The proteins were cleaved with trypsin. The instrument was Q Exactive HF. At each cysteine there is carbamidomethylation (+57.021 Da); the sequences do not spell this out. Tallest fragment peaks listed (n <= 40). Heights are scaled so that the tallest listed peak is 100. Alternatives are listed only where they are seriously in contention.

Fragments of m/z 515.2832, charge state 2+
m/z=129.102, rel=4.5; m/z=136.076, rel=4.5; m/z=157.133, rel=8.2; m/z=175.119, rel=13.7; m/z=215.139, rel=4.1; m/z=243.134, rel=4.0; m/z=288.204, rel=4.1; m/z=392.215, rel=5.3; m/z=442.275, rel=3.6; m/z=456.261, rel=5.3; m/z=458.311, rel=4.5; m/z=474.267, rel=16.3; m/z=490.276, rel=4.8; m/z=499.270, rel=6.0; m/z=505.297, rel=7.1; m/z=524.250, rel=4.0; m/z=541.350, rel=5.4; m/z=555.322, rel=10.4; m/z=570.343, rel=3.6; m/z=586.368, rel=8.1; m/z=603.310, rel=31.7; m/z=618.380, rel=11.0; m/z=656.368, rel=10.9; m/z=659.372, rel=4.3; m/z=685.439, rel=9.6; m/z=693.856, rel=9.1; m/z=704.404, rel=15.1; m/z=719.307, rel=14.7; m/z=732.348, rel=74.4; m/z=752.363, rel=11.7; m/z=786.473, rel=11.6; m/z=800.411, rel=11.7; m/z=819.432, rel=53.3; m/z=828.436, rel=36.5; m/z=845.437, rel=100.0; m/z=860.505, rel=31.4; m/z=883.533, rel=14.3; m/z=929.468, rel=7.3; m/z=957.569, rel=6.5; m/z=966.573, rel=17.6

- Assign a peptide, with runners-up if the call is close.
  ALLEEVAER (0.99)

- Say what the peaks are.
  * 157.133 = a2+
* 175.119 = y1+
* 215.139 = internal LE-CO
* 243.134 = internal LE
* 456.261 = y4-H2O+
* 474.267 = y4+
* 603.310 = y5+
* 732.348 = y6+
* 845.437 = y7+

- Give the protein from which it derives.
  Uncharacterized protein (CHLRE_03g180000v5, A0A2K3DXP4), residues 286 to 294.